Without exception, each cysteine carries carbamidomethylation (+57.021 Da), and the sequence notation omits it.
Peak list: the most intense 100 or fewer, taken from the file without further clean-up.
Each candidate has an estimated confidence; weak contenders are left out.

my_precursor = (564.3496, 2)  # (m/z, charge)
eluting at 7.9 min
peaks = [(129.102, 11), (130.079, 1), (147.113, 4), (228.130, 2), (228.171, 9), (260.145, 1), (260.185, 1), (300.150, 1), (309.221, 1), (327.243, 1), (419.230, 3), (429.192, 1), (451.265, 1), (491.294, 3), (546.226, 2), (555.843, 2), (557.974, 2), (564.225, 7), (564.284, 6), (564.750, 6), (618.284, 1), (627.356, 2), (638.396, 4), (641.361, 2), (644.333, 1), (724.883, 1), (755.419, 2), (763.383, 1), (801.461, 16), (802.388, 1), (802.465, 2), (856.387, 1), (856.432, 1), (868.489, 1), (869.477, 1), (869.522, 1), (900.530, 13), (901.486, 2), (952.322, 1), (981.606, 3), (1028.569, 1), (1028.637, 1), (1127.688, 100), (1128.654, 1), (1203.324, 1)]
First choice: VKVYHQILK - near certain
Modifications: none
Calculated mass: 1126.6863 Da
Mass error: -1.4 ppm
Bonds covered: 8 of 8
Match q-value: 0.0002
Interpreted peaks:
* 129.10 = y1-H2O
* 147.11 = y1
* 228.17 = b2
* 327.24 = b3
* 491.29 = b8^2+
* 555.84 = precursor-NH3^2+
* 627.36 = b5
* 638.40 = y5
* 755.42 = b6
* 801.46 = y6
* 802.47 = y6 isotope
* 868.49 = b7
* 900.53 = y7
* 981.61 = b8
* 1028.64 = y8
* 1127.69 = precursor

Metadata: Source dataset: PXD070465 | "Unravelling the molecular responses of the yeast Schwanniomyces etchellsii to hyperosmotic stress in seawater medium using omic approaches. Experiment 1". The sample: organism: Schwanniomyces etchellsii; strain: CECT 11406; material: yeast cells. enzyme=trypsin. Instrument for these spectra: TripleTOF 6600+.